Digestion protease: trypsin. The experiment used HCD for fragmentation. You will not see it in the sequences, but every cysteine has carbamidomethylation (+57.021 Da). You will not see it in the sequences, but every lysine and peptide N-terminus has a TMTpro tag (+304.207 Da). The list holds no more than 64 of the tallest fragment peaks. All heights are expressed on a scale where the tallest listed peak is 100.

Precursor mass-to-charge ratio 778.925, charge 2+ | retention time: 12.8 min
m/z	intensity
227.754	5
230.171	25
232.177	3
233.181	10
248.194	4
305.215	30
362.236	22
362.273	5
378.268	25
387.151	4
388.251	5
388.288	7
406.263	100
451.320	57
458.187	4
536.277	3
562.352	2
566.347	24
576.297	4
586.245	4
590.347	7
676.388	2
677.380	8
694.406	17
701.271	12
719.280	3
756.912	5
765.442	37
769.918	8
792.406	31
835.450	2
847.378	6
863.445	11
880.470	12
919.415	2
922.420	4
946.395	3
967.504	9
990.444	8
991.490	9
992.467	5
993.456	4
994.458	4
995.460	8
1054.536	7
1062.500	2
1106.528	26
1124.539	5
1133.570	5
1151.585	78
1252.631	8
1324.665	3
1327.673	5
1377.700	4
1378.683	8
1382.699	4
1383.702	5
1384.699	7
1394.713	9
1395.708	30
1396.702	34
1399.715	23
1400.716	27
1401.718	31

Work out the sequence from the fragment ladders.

The precursor appears at m/z 778.925 with charge 2+; its neutral mass is 1555.835 Da.

For the y series, read from the C-terminus and start from water plus a proton (19.018):
y1 451.320: +432.302 = K(+304.21)
y2 566.347: +115.027 = D
y3 694.406: +128.059 = Q
y4 765.442: +71.036 = A
y5 880.470: +115.028 = D
y6 967.504: +87.034 = S
y7 1054.536: +87.032 = S
y8 1151.585: +97.049 = P
Difference between MH+ and the last y ion: 405.26 = T with the terminal +304.21

b fragments, read from the N-terminus, starting with one proton (1.007):
b1 406.263: +405.256 = T with the terminal +304.21
b3 590.347: +184.084 = a gap consistent with P + S
b4 677.380: +87.033 = S
b5 792.406: +115.026 = D
b6 863.445: +71.039 = A
b8 1106.528: +243.083 = a gap consistent with D + Q, or E + N, or G + W
Whole peptide (MH+, less water) minus the last b ion: 432.30 = K(+304.21)

Matched to TPSSDAQDK, 1555.834 Da calc.

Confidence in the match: near certain, 99%
Labelled peaks:
ion	m/z
whole tag	305.215
a1	378.268
internal-PSSD	387.151
b1	406.263
y1	451.320
internal-PSSDA	458.187
a3	562.352
y2	566.347
y8^2	576.297
internal-PSSDAQ	586.245
b3	590.347
y3-H2O	676.388
b4	677.380
y3	694.406
y4	765.442
precursor-H2O^2	769.918
b5	792.406
a6	835.450
b6	863.445
y5	880.470
y6	967.504
y7	1054.536
b8	1106.528
y8-H2O	1133.570
y8	1151.585